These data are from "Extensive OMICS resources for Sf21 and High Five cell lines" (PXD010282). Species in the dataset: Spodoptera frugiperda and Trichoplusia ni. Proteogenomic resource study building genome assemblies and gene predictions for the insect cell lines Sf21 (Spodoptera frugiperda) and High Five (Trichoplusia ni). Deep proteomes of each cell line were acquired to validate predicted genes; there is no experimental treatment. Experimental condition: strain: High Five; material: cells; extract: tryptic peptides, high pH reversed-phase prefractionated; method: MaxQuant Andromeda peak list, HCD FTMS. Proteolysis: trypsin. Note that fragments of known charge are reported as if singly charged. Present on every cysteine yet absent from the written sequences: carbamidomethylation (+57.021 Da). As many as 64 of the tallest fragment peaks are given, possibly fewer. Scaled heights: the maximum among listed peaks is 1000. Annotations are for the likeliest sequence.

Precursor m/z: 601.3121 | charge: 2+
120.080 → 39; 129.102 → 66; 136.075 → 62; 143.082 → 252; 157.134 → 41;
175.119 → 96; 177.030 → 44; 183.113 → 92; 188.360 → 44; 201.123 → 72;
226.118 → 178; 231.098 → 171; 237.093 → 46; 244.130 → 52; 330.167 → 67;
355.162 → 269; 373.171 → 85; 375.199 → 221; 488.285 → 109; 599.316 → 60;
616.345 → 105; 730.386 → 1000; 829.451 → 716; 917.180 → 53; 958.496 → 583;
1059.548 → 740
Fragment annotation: 175.12 = y1+, 375.20 = y3+, 488.29 = y4+, 616.35 = y5+, 730.39 = y6+, 829.45 = y7+, 958.50 = y8+, 1059.55 = y9+, 143.08 = b1+, 244.13 = b2+, 373.17 = b3+, 599.32 = y5-NH3+, 226.12 = b2-H2O+, 355.16 = b3-H2O+, 231.10 = int. TE, 330.17 = int. TEV
Match: (+43.01)-VTEVNQLAER
Reliability: fairly confident, 85%
Modified residues: carbamylation on the N-terminus
Mass error: -0.2 ppm
Bond coverage: 8 of 9
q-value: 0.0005
Residues whose order the peaks leave open: A8-E9